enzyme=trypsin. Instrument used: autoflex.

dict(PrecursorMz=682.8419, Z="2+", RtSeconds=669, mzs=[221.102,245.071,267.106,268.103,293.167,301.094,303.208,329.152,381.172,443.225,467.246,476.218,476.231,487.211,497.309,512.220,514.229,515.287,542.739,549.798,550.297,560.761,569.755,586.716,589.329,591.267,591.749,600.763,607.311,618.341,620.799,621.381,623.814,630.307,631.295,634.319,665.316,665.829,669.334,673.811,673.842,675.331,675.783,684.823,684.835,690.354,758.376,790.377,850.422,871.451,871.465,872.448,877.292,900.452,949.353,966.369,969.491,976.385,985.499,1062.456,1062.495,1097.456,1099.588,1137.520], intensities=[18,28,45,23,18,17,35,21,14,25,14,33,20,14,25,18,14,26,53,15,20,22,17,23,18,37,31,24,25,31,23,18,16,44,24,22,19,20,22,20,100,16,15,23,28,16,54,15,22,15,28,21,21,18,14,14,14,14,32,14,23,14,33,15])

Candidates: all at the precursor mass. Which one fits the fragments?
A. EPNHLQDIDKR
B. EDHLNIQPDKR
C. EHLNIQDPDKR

Select C (EHLNIQDPDKR). Matched b and y fragment ions: 2 for A, 4 for B and 10 for C.

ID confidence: 99%
Peak assignments:
303.208,y2
515.287,y4
630.307,y5
758.376,y6
871.465,y7
985.499,y8
549.798,y9²⁺
267.106,b2
607.311,b5
850.422,b7
1062.495,b9
476.231,b4-H2O
673.842,parent-H2O²⁺